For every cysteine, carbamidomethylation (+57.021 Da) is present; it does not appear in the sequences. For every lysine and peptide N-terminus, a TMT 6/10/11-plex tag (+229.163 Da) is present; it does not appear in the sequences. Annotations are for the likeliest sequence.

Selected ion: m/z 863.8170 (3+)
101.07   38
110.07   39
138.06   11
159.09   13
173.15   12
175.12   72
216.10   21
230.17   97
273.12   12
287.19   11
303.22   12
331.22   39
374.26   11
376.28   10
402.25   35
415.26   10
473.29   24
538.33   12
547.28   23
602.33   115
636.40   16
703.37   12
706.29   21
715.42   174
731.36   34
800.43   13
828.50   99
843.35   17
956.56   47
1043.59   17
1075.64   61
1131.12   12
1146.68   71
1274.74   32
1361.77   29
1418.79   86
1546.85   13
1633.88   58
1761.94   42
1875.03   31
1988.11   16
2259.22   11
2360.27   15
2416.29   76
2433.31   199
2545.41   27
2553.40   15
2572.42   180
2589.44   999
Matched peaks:
175.12: y1
1075.64: y8
538.33: y8++
1146.68: y9
1274.74: y10
1361.77: y11
1418.79: y12
1546.85: y13
1633.88: y14
1761.94: y15
1875.03: y16
1988.11: y17
2259.22: y20
331.22: b1
402.25: b2
473.29: b3
602.33: b4
715.42: b5
828.50: b6
956.56: b7
1043.59: b8
303.22: a1
374.26: a2
2589.44: precursor
273.12: internal SQG
101.07: Q immonium
230.17: whole tag
Sequence: TAAELLQSQGSQAGGSQTLKR, probability 0.99
PTMs: only the fixed ones; Formula: C103[13C]8H191N31[15N]2O37; Theoretical neutral mass: 2588.4288 Da; Backbone bonds with an ion: 14 of 20; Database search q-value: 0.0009; Protein match: Septin-6 (SEPTIN6, Q14141); Protein's organism: Homo sapiens; Neutral mass: 2588.429 Da; Order not shown by the fragments: G14-K20

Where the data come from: Sample source (organism): Homo sapiens. Recorded for this sample: material: esophageal biopsy; multiplexed: Barrett's esophagus, paired adjacent normal and non-Barrett's control biopsies. Protease: trypsin. The spectra were recorded on Q Exactive HF-X. Fragments with a clear isotope pattern were recalculated as singly charged ions.